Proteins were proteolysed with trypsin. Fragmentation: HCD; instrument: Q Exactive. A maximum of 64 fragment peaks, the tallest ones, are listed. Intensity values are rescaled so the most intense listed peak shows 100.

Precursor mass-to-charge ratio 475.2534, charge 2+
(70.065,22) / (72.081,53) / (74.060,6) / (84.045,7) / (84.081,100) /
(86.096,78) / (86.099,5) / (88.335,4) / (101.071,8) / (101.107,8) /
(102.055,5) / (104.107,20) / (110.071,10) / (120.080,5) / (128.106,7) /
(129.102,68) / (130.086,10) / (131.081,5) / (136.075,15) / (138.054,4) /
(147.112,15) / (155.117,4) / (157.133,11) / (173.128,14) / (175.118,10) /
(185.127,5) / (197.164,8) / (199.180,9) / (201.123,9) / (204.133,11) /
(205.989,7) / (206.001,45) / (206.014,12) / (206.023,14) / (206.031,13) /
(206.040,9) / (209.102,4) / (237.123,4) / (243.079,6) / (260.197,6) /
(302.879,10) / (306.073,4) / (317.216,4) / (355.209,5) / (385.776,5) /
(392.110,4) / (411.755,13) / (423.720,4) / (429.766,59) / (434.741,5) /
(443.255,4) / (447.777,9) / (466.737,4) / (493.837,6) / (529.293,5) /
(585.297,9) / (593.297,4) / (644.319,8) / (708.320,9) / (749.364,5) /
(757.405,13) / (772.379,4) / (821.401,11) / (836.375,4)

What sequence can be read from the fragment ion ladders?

With m/z 475.2534 and charge 2+, the precursor has a neutral mass of 948.492 Da.

The y series is read from the C-terminus and starts from water plus a proton (19.018):
y1 147.112: +128.094 = K
y2 204.133: +57.021 = G
y3 317.216: +113.083 = L/I
y5 593.297: +276.081 = perhaps E + M(+15.99) (order unknown)
y6 708.320: +115.023 = D
y7 821.401: +113.081 = L/I
The whole peptide (MH+) lies 128.10 above the last y ion, matching K

Together the steps give KLD<276.081>LGK, with each open stretch written as its mass. Any L could be I.

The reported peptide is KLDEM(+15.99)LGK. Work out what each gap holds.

Gap 276.081 -> EM(+15.99) (276.078)
The peptide's calculated mass is 948.495 Da.

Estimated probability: 99%
Assignments:
m/z 147.112: y1
m/z 204.133: y2
m/z 317.216: y3
m/z 593.297: y5
m/z 708.320: y6
m/z 821.401: y7
m/z 129.102: y1-H2O
m/z 130.086: y1-NH3
m/z 529.293: y5-CH4SO
m/z 644.319: y6-CH4SO
m/z 757.405: y7-CH4SO
m/z 101.107: a1
m/z 443.255: precursor-CH4SO++
m/z 466.737: precursor-NH3++
m/z 84.045: Imm-E-H2O
m/z 84.081: Imm-K-NH3
m/z 86.096: Imm-L/I
m/z 102.055: Imm-E